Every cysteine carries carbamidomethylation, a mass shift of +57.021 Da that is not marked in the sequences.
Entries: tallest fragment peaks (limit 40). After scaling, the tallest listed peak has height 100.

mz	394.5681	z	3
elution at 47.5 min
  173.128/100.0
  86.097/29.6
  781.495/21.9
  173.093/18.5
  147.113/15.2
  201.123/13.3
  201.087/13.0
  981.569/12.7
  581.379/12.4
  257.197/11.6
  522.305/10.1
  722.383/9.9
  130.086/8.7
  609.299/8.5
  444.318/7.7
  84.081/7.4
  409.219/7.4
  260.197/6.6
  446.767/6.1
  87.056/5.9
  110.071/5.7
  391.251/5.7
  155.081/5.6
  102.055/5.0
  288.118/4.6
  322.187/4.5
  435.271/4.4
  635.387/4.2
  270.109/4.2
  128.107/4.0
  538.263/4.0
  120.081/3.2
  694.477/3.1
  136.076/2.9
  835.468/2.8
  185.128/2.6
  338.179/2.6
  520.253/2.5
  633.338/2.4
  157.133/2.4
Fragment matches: y1 (147.113), y2 (260.197), y4 (444.318), y5 (581.379), y7 (781.495), y7++ (391.251), y9 (981.569), b2 (201.123), y1-NH3 (130.086), y8-H2O++ (446.767), a2 (173.128), internal-LA-CO (157.133), internal-AE-CO (173.093), internal-LA (185.128), internal-AE (201.087), internal-AES-H2O (270.109), internal-AES (288.118), internal-LHA (322.187), internal-SLHA (409.219), internal-LHAI (435.271), K-NH3 immonium (84.081), L/I immonium (86.097), E immonium (102.055), H immonium (110.071)
Best match: SLAESLHAIIK
Reliability: 0.99
Mods: none
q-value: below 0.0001
Protein's organism: Sordaria macrospora
Order not fixed by the main ion series: S1-L2, A3-E4, S5-L6, A8-I9

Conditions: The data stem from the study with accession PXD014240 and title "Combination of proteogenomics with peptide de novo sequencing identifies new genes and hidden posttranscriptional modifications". The sample was taken from Sordaria macrospora. Sample details: strain: R19027 (wild type); genotype: wild type; genome: PRJNA391581; material: mycelium; time: 7 days; medium: BMM liquid medium; method: trypsin digestion, pH 8. Digestion of the proteins employed trypsin.